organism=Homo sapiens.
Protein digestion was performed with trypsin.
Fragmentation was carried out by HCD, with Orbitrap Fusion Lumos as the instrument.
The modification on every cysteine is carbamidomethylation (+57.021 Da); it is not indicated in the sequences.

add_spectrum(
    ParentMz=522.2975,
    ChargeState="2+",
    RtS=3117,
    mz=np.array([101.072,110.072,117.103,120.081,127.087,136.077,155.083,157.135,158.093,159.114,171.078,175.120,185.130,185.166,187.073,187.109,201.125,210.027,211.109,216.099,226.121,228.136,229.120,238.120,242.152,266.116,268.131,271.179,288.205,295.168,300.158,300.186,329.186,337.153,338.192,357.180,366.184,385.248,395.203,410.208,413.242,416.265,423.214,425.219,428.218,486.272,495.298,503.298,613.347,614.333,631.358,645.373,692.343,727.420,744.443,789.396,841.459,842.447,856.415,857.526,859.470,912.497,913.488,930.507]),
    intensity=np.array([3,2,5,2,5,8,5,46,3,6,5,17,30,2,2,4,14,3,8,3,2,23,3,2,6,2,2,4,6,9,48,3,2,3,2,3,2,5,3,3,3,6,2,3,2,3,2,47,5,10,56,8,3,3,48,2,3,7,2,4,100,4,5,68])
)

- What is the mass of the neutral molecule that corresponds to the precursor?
  First m/z − 1.00728, then × 2: 1042.580 Da.

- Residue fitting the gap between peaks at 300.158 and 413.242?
  They sit 113.084 apart, and that matches leucine or isoleucine (L/I) (residue mass 113.084).

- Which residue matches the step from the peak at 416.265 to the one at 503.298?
  A gap of 87.033 fits serine (S), residue mass 87.032.

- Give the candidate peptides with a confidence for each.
  - IADLQSQLR - 99%

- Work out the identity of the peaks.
  y7+ (859.470), y8+ (930.507), y5+ (631.358), y6+ (744.443), b3+ (300.158), y4+ (503.298), a2+ (157.135), b2+ (185.130), y1+ (175.120), int. DL-CO (201.125), y5-NH3+ (614.333), y7-NH3+ (842.447), y2+ (288.205), int. LQ (242.152), y3+ (416.265), y8-NH3+ (913.488), a4+ (385.248), y5-H2O+ (613.347), y2-NH3+ (271.179), y8-H2O+ (912.497), y4-NH3+ (486.272), int. DL (229.120), int. QS (216.099), y6-NH3+ (727.420), y7-H2O+ (841.459), y1-NH3+ (158.093), imm Q (101.072), int. DLQ (357.180), b4+ (413.242), int. AD (187.073), int. ADLQ (428.218), int. LQS (329.186)

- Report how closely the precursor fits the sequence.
  The theoretical value, m/z 522.2958, yields a relative error of +3.2 ppm.